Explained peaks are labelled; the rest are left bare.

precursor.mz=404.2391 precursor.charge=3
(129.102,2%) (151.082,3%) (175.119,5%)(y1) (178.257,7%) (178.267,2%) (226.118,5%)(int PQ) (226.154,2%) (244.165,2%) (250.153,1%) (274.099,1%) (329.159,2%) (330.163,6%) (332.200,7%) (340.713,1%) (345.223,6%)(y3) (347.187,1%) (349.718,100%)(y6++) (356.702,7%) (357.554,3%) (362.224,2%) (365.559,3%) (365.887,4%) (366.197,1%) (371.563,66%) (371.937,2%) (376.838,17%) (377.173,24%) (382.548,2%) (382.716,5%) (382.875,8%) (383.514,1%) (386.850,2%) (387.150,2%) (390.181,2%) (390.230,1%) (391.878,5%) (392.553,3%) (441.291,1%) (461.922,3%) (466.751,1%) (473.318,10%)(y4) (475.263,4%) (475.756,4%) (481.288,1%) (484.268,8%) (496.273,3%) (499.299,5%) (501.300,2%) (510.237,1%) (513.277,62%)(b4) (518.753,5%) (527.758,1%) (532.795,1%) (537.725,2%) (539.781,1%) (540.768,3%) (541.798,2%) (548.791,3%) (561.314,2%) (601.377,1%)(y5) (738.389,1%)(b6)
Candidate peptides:
#1 RLQDPQKVAR	0.99
Chemical formula: C51H91N19O15
Monoisotopic mass: 1209.6942 Da
Precursor error: +1.0 ppm
Share of listed intensity explained: 43%
Cleavages seen: 5 of 9
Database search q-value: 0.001
Residues the ladder does not order: R1-D4, V8-A9

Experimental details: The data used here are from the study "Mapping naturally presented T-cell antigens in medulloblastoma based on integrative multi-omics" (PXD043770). The sample was taken from Homo sapiens. The sample: material: brain tumor tissue; clinical group: medulloblastoma; extract: HLA class I immunoprecipitation (W6/32). The analysis was done without digesting the sample with a protease. Instrument: Orbitrap Fusion Lumos (fragmentation by CID).